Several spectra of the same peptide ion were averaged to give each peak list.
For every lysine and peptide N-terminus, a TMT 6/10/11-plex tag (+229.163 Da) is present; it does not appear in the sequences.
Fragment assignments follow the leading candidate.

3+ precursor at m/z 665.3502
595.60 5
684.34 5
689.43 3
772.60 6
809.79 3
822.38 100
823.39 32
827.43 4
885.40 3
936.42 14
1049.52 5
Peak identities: [(684.34, "y(6)-NH3"), (689.43, "b(4)-H2O"), (822.38, "b(5)"), (823.39, "b(5) 13C"), (827.43, "y(8)-H2O")]
Peptide call: MSQMDILTGSAGEIRR, probability 60%

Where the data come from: The sample derives from Zea mays. Ion dissociation was performed by CID. The fragment scans are low resolution (about ±0.5 m/z).